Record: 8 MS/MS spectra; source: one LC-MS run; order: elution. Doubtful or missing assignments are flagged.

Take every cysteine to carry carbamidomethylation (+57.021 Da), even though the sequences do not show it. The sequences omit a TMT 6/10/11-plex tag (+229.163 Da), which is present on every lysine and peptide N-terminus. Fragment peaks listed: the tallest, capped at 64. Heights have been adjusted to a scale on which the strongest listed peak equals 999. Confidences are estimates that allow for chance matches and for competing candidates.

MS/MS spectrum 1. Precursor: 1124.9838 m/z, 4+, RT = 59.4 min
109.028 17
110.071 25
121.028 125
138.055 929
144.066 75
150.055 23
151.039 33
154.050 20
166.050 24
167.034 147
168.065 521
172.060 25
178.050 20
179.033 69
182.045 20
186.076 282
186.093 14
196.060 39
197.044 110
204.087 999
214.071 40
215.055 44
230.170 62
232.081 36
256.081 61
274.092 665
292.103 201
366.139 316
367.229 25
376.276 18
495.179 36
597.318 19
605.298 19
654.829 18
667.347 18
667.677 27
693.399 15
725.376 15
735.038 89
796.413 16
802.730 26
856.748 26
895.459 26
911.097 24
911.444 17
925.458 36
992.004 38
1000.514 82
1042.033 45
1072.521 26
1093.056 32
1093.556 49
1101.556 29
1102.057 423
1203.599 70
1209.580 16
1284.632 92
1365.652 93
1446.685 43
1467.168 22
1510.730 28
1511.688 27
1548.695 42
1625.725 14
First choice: HTEQAEFHVSDN(HexNAc4Hex5NeuAc3)K picked at isotope +1 (highly likely)
Calculated mass: 4494.8844 Da | Backbone bonds with an ion: 9 of 12 | Precursor neutral mass: 4495.906 Da (M+1 peak)
Assigned peaks: 376.276 [y1], 367.229 [b1], 597.318 [b3], 725.376 [b4], 796.413 [b5], 925.458 [b6], 1072.521 [b7], 1209.580 [b8], 605.298 [b8++], 654.829 [b9++], 138.055 [ox HexNAc fragment], 144.066 [ox HexNAc fragment], 168.065 [ox HexNAc-2H2O], 186.076 [ox HexNAc-H2O], 204.087 [ox HexNAc], 274.092 [ox NeuAc-H2O], 292.103 [ox NeuAc], 366.139 [ox HexHexNAc], 667.347 [Y0+++], 735.038 [Y1+++], 802.730 [Y2+++], 856.748 [Y3+++], 1000.514 [Y0++], 1102.057 [Y1++], 1203.599 [Y2++], 1284.632 [Y3++], 1365.652 [Y4++], 1446.685 [Y5++], 110.071 [imm(H)], 230.170 [tag ion], 667.677 [Y0+++ M+1]

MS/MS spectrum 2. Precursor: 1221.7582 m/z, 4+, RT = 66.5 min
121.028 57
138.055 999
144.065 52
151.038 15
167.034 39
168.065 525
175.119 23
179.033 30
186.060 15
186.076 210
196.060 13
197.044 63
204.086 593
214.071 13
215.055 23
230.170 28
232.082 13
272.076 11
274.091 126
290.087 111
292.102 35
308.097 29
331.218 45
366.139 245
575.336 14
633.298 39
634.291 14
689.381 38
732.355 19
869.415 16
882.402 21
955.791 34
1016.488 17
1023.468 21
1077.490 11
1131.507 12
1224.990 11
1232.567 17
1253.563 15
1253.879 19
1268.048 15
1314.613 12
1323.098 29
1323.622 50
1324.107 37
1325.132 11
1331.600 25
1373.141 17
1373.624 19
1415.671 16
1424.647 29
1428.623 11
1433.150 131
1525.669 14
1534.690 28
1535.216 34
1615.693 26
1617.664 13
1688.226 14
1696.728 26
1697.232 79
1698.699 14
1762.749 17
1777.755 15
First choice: TPFNPN(HexNAc4Hex5NeuAc1NeuGc1)HTYESEFHVSQNER picked at isotope +1 (highly likely)
Calculated mass: 4882.0084 Da | Backbone bonds with an ion: 10 of 19 | Precursor neutral mass: 4883.004 Da (M+1 peak)
Assigned peaks: 175.119 [y1], 633.298 [y5], 732.355 [y6], 869.415 [y7], 1016.488 [y8], 1232.567 [y10], 1762.749 [y14], 331.218 [b1], 575.336 [b3], 689.381 [b4], 138.055 [ox HexNAc fragment], 144.065 [ox HexNAc fragment], 168.065 [ox HexNAc-2H2O], 186.076 [ox HexNAc-H2O], 204.086 [ox HexNAc], 274.091 [ox NeuAc-H2O], 290.087 [ox NeuGc-H2O], 292.102 [ox NeuAc], 308.097 [ox NeuGc], 366.139 [ox HexHexNAc], 955.791 [Y1+++], 1023.468 [Y2+++], 1077.490 [Y3+++], 1131.507 [Y4+++], 1433.150 [Y1++], 1534.690 [Y2++], 1696.728 [Y4++], 1777.755 [Y5++], 230.170 [tag ion], 1697.232 [Y4++ M+1]

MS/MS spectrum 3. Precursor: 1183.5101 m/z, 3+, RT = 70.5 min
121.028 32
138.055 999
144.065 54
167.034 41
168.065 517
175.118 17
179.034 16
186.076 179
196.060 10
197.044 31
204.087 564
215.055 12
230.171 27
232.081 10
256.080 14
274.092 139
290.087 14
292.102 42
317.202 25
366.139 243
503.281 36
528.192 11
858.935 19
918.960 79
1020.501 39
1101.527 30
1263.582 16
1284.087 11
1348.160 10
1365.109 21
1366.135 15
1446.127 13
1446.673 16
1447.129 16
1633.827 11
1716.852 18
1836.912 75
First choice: SWPAVGN(HexNAc4Hex5NeuAc1)CSSAIR picked at isotope +1 (highly likely)
Calculated mass: 3546.5015 Da | Backbone bonds with an ion: 4 of 12 | Species: Bos taurus | Precursor neutral mass: 3547.508 Da (M+1 peak)
Assigned peaks: 175.118 [y1], 317.202 [b1], 503.281 [b2], 1101.527 [b8], 138.055 [ox HexNAc fragment], 144.065 [ox HexNAc fragment], 168.065 [ox HexNAc-2H2O], 186.076 [ox HexNAc-H2O], 204.087 [ox HexNAc], 274.092 [ox NeuAc-H2O], 292.102 [ox NeuAc], 366.139 [ox HexHexNAc], 528.192 [ox Hex2HexNAc], 918.960 [Y1++], 1020.501 [Y2++], 1263.582 [Y5++], 1633.827 [Y0], 1836.912 [Y1], 230.171 [tag ion]

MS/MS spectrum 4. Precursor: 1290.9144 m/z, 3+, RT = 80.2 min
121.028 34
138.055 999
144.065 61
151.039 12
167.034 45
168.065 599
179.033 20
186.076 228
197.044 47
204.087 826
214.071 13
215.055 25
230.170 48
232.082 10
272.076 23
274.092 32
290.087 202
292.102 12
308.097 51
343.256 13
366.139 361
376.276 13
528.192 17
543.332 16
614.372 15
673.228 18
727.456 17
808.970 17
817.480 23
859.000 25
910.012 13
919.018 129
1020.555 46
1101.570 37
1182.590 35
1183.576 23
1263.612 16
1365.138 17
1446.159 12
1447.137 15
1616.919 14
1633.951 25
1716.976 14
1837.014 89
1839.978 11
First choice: LAEALTTSQNK, glycosylated (about 2237 Da of glycan, composition uncertain) (highly likely)
Precursor neutral mass: 3869.721 Da
Assigned peaks: 376.276 [y1], 343.256 [b1], 543.332 [b3], 614.372 [b4], 727.456 [b5], 138.055 [ox HexNAc fragment], 144.065 [ox HexNAc fragment], 168.065 [ox HexNAc-2H2O], 186.076 [ox HexNAc-H2O], 204.087 [ox HexNAc], 290.087 [ox NeuGc-H2O], 308.097 [ox NeuGc], 366.139 [ox HexHexNAc], 528.192 [ox Hex2HexNAc], 817.480 [Y0++], 919.018 [Y1++], 1020.555 [Y2++], 1633.951 [Y0], 230.170 [tag ion]

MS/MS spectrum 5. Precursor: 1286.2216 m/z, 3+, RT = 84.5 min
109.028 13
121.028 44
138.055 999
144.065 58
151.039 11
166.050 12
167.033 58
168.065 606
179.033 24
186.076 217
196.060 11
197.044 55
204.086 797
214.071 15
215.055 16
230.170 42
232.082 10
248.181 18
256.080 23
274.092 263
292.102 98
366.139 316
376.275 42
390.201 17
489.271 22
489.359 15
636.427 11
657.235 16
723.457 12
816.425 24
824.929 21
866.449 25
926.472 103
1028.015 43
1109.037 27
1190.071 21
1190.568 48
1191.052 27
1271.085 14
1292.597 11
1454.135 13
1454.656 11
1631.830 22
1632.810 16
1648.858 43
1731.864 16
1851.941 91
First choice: CVYNCSFIK with an N-glycan of about 2206 Da, composition not settled, taking the precursor as the M+2 isotope peak (highly likely)
Precursor neutral mass: 3855.643 Da
Assigned peaks: 376.275 [y1], 489.359 [y2], 636.427 [y3], 723.457 [y4], 390.201 [b1], 489.271 [b2], 138.055 [ox HexNAc fragment], 144.065 [ox HexNAc fragment], 168.065 [ox HexNAc-2H2O], 186.076 [ox HexNAc-H2O], 204.086 [ox HexNAc], 274.092 [ox NeuAc-H2O], 292.102 [ox NeuAc], 366.139 [ox HexHexNAc], 657.235 [ox HexHexNAcNeuAc], 824.929 [Y0++], 926.472 [Y1++], 1028.015 [Y2++], 1109.037 [Y3++], 1190.071 [Y4++], 1271.085 [Y5++], 1648.858 [Y0], 1851.941 [Y1], 230.170 [tag ion], 1190.568 [Y4++ M+1]

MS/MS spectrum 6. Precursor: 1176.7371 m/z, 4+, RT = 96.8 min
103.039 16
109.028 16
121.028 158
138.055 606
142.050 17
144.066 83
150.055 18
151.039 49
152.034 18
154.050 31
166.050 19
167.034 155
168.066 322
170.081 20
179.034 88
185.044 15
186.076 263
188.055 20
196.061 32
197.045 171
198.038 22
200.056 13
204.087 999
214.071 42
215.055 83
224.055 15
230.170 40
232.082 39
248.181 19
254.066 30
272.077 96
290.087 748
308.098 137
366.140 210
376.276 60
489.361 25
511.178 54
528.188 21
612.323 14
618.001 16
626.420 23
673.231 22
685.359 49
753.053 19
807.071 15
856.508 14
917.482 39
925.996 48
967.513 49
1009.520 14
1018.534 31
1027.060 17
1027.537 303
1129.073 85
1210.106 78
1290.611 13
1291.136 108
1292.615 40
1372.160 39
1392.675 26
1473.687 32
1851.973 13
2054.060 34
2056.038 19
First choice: NENFNFTEHLK, glycosylated (about 2852 Da of glycan, composition uncertain), taking the precursor as the M+1 isotope peak (highly likely)
Precursor neutral mass: 4702.919 Da
Assigned peaks: 376.276 [y1], 489.361 [y2], 626.420 [y3], 856.508 [y5], 138.055 [ox HexNAc fragment], 144.066 [ox HexNAc fragment], 168.066 [ox HexNAc-2H2O], 186.076 [ox HexNAc-H2O], 204.087 [ox HexNAc], 290.087 [ox NeuGc-H2O], 308.098 [ox NeuGc], 366.140 [ox HexHexNAc], 528.188 [ox Hex2HexNAc], 685.359 [Y1+++], 753.053 [Y2+++], 807.071 [Y3+++], 925.996 [Y0++], 1027.537 [Y1++], 1129.073 [Y2++], 1210.106 [Y3++], 1291.136 [Y4++], 1372.160 [Y5++], 2054.060 [Y1], 230.170 [tag ion]

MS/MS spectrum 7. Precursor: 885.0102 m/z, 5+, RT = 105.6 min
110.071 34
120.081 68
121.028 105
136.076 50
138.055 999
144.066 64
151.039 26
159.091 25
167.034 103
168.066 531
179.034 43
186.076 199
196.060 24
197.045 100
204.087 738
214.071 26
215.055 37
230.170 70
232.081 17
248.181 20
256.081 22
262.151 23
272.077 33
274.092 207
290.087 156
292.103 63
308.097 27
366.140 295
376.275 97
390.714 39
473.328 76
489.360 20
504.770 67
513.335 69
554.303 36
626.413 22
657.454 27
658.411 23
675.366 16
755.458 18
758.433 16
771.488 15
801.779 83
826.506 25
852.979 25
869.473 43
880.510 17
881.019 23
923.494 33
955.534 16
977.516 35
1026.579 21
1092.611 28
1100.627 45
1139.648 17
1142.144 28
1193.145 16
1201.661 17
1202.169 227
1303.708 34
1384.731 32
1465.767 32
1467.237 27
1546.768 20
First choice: GLGFN(HexNAc4Hex5NeuAc1NeuGc1)LTELAEAEIHK (highly likely)
Calculated mass: 4419.9979 Da | Backbone bonds with an ion: 8 of 15 | Species: Bos taurus | Precursor neutral mass: 4420.015 Da
Assigned peaks: 376.275 [y1], 513.335 [y2], 626.413 [y3], 755.458 [y4], 826.506 [y5], 955.534 [y6], 1026.579 [y7], 1139.648 [y8], 138.055 [ox HexNAc fragment], 144.066 [ox HexNAc fragment], 168.066 [ox HexNAc-2H2O], 186.076 [ox HexNAc-H2O], 204.087 [ox HexNAc], 274.092 [ox NeuAc-H2O], 290.087 [ox NeuGc-H2O], 292.103 [ox NeuAc], 308.097 [ox NeuGc], 366.140 [ox HexHexNAc], 801.779 [Y1+++], 869.473 [Y2+++], 923.494 [Y3+++], 977.516 [Y4+++], 1100.627 [Y0++], 1202.169 [Y1++], 1303.708 [Y2++], 1384.731 [Y3++], 1465.767 [Y4++], 1546.768 [Y5++], 110.071 [imm(H)], 120.081 [imm(F)], 230.170 [tag ion]

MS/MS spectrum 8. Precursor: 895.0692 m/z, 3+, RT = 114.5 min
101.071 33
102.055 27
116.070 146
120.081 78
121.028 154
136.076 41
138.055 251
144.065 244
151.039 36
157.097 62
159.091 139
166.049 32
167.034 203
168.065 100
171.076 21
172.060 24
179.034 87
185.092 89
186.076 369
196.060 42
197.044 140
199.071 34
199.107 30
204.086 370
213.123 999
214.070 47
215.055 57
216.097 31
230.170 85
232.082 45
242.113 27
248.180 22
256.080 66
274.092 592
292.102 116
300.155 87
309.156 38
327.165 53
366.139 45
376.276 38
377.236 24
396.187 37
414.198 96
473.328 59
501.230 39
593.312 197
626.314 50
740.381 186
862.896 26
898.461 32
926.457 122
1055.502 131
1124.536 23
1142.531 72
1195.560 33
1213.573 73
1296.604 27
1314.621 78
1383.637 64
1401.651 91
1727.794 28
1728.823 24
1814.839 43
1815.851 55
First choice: unidentified
Precursor neutral mass: 2682.186 Da

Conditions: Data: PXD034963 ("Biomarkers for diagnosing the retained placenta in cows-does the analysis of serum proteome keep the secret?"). Organism(s): Bos taurus. The study asked whether the serum proteome of dairy cows reveals biomarkers of retained placenta. Serum collected 12-24 h after calving from 9 cows with retained placenta and 6 with physiologic puerperium was compared by TMT-labelled LC-MS/MS, with each run holding five samples plus a pooled internal standard. Experimental condition: material: serum; time: 12-24 h after calving; mixed groups: retained placenta and physiologic puerperium samples plus pooled internal standard. Proteins were digested with trypsin. For these measurements the instrument was Q Exactive.